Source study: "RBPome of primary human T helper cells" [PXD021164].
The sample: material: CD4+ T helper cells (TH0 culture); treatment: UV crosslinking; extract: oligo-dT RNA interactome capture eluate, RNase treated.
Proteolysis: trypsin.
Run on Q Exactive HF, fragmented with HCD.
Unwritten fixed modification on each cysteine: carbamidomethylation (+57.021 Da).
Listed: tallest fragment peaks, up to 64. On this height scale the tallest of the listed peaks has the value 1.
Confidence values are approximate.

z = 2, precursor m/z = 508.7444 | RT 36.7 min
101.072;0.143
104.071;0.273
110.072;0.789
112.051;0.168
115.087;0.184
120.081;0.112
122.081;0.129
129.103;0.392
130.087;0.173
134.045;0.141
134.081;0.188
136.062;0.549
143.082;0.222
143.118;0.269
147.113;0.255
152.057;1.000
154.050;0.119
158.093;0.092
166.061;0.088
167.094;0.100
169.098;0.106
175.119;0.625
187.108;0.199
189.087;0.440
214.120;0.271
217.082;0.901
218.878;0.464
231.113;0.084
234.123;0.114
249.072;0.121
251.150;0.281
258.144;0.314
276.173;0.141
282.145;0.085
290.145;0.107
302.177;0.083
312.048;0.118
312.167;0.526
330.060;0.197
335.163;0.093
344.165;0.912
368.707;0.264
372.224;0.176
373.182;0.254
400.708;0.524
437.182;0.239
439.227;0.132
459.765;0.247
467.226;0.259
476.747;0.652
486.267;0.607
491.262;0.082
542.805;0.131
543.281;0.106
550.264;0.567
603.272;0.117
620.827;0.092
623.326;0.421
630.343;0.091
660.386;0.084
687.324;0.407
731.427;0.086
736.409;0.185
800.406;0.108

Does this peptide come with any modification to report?
Yes, the following: oxidation on M6.

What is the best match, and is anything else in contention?
- SELHLM(ox)DR [almost certain]

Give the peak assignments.
110.072	H immonium
158.093	y1-NH3+
175.119	y1+
189.087	a2+
217.082	b2+
290.145	y2+
312.167	y5-CH4SO++
335.163	y5-H2O++
344.165	y5++
368.707	y6-CH4SO++
373.182	y3-CH4SO+
400.708	y6++
437.182	y3+
439.227	a4+
467.226	b4+
476.747	parent-CH4SO++
486.267	y4-CH4SO+
550.264	y4+
623.326	y5-CH4SO+
687.324	y5+
736.409	y6-CH4SO+
800.406	y6+

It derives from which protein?
Leucine-rich PPR motif-containing protein, mitochondrial (LRPPRC, P42704), residues 296 to 303.

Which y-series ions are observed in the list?
y1, y2, y3, y4, y5 and y6.